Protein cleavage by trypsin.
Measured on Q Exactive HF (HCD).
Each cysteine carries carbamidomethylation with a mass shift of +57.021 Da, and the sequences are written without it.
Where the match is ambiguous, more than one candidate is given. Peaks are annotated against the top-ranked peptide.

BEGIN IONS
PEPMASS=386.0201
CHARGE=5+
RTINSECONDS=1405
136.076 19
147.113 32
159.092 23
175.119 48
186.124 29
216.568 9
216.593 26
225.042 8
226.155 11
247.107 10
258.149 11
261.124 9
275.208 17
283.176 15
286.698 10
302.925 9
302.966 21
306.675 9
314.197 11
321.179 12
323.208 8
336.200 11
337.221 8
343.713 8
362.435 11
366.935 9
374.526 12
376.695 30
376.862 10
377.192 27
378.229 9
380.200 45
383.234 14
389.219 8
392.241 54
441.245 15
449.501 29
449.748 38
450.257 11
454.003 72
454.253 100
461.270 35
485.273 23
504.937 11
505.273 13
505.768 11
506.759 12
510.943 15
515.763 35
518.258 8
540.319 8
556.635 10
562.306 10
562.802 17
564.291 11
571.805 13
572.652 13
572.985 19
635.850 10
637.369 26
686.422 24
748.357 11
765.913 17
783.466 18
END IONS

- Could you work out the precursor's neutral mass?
  Taking the proton mass 1.00728 off the m/z and then multiplying by 5 gives 1925.064 Da.

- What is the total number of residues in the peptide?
  17 residues.

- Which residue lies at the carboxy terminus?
  Lysine, K.

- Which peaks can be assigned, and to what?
  * 147.113 = y1 +K
* 275.208 = y2 +K
* 461.270 = y4 +GE
* 686.422 = y6 +PK
* 343.713 = y6 2+
* 783.466 = y7 +P
* 392.241 = y7 2+
* 571.805 = y10 2+ +ETE
* 635.850 = y11 2+ +K
* 765.913 = y13 2+ +PY
* 510.943 = y13 3+
* 572.652 = y15 3+ +GK
* 383.234 = y7-H2O 2+
* 562.802 = y10-H2O 2+
* 283.176 = int PGK
* 323.208 = int PPK
* 389.219 = int KPY
* 518.258 = int PYKE
* 637.369 = int PPKGEK
* 136.076 = immonium Y
* 572.985 = y15 3+ isotope

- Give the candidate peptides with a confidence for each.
  IPGKPYKETEPPKGEKK - secure